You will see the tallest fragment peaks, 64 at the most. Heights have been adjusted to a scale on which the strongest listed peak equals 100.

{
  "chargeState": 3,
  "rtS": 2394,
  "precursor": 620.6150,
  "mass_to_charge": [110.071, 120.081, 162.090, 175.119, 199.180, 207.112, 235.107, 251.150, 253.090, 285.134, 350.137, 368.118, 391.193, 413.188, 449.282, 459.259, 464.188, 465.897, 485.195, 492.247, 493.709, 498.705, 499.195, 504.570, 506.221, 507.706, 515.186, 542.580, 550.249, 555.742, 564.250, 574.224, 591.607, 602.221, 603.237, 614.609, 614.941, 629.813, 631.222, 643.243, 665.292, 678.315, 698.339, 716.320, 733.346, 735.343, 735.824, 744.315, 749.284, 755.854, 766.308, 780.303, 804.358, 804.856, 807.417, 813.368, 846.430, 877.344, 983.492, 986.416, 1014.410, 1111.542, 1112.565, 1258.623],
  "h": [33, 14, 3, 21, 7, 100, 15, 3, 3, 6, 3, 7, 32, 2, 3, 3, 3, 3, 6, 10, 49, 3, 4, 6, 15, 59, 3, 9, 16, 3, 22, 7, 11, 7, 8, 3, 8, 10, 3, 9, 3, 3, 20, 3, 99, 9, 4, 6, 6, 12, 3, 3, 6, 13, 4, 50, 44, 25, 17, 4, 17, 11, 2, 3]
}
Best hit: SFDDHFQHLLNDSER [very high, 99%]
PTMs: none
Chemical formula: C80H114N24O28
Calculated mass: 1858.8234 Da
Precursor mass error: -0.1 ppm
Matched intensity: 85%
Backbone bonds with an ion: 12 of 14
Source protein: Glypican-1 (GPC1, P35052)
Position in protein: 106-120
Taxon: Homo sapiens
Observed mass: 1858.823 Da
Explained peaks: 175.12 -> y1; 391.19 -> y3; 506.22 -> y4; 733.35 -> y6; 846.43 -> y7; 983.49 -> y8; 492.25 -> y8++; 1111.54 -> y9; 1258.62 -> y10; 629.81 -> y10++; 698.34 -> y11++; 755.85 -> y12++; 813.37 -> y13++; 542.58 -> y13+++; 591.61 -> y14+++; 235.11 -> b2; 350.14 -> b3; 602.22 -> b5; 749.28 -> b6; 877.34 -> b7; 1014.41 -> b8; 507.71 -> b8++; 564.25 -> b9++; 603.24 -> y5-NH3; 716.32 -> y6-NH3; 804.36 -> y13-H2O++; 804.86 -> y13-NH3++; 498.71 -> b8-H2O++; 499.20 -> b8-NH3++; 555.74 -> b9-NH3++; 207.11 -> a2; 574.22 -> a5; 986.42 -> a8; 614.61 -> precursor-H2O+++; 614.94 -> precursor-NH3+++; 251.15 -> int. HL; 285.13 -> int. HF; 368.12 -> int. DDH; 515.19 -> int. FDDH; 550.25 -> int. HFQH; 110.07 -> imm. H; 120.08 -> imm. F

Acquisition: Species of origin: Homo sapiens. Digest: trypsin. Fragmentation: HCD.